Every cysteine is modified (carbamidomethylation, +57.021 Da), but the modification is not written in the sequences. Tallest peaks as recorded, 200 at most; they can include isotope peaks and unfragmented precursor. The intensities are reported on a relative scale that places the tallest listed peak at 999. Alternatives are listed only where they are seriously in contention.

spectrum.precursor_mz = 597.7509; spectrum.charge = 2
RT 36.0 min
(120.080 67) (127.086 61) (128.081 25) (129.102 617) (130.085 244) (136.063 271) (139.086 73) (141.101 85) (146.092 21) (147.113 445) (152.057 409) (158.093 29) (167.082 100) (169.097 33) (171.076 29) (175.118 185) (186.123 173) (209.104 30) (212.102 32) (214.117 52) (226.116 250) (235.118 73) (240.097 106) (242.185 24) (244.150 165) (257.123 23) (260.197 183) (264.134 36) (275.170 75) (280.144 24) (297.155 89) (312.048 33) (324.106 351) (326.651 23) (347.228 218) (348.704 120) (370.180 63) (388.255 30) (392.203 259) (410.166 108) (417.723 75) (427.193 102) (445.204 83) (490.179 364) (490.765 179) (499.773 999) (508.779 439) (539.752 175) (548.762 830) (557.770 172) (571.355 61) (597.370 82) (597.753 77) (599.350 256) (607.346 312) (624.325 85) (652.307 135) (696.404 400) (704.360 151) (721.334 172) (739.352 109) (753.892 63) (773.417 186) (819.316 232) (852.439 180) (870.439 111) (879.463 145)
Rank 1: RS[+79.9663]PS[+79.9663]PYSLK
Estimated probability: 0.70
Next best: something else 0.30
Assigned peaks:
147.113 → y1
260.197 → y2
347.228 → y3
607.346 → y5
324.106 → b2
129.102 → y1-H2O
130.085 → y1-NH3
242.185 → y2-H2O
773.417 → y7-H3PO4
427.193 → y7-H2O^2
490.179 → b4-H3PO4
548.762 → precursor-H3PO4^2
597.753 → precursor^2

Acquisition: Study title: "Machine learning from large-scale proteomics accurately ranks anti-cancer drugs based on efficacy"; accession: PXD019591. Sample species: Homo sapiens. Sample conditions: material: cancer cell line. Digestion of the proteins employed trypsin. Which instrument? Q Exactive Plus.